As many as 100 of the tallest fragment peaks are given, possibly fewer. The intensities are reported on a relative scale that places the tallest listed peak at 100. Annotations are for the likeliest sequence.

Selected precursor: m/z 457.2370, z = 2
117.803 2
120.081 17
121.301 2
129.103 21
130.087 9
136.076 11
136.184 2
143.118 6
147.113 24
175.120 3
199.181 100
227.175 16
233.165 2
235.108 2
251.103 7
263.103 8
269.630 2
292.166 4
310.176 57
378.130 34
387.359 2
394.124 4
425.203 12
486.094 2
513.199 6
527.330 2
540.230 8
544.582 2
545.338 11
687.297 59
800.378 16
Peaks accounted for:
mz,ion
120.081,immonium F
129.103,y(1)-H2O+
130.087,y(1)-NH3+
136.076,immonium Y
147.113,y(1)+
199.181,a(2)+
227.175,b(2)+
235.108,FD-CO internal
263.103,FD internal
292.166,y(2)-H2O+
310.176,y(2)+
378.130,FDD internal
394.124,DDY internal
425.203,y(3)+
540.230,y(4)+
687.297,y(5)+
800.378,y(6)+
Proposed sequence: IIFDDYK
ID confidence: 0.99
PTMs: none
Molecular formula: C44H64N8O13
Backbone bonds with an ion: 6 of 6
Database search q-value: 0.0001
Taxon: Bacillus subtilis
Measured neutral mass: 912.459 Da
Order taken from the database: none

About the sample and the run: The sample was prepared from Bacillus subtilis subsp. subtilis str. 168. Sample details: strain: 168. The peptides result from digestion with trypsin. Instrument | Q Exactive.